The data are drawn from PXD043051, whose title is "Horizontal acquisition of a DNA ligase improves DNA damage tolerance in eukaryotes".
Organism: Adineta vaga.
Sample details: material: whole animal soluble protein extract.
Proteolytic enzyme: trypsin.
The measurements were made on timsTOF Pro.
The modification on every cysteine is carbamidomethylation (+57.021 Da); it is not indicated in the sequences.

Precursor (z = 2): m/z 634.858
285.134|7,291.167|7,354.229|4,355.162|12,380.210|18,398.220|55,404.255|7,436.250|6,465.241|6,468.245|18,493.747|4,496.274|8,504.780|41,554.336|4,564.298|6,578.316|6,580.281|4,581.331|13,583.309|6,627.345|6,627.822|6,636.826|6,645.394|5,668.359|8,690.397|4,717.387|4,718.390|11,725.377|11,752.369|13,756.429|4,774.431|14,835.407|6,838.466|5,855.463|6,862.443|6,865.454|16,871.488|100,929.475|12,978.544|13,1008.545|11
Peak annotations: 285.134 internal-FH, 291.167 y3, 355.162 internal-PEQ, 380.210 b3-18, 398.220 b3, 404.255 y4, 436.250 y8(2+), 468.245 internal-PEQL, 496.274 y9-17(2+), 504.780 y9(2+), 578.316 y10(2+), 581.331 internal-PEQLI, 645.394 y6, 668.359 internal-PEQLIS, 752.369 b6, 756.429 y7-18, 774.431 y7, 865.454 b7, 871.488 y8, 978.544 b8, 1008.545 y9
What it could be:
  LFHPEQLISGK - 99%
Elemental formula: C59H93N15O16; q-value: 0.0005; Precursor neutral mass: 1267.701 Da; Order not fixed by the main ion series: S9-K11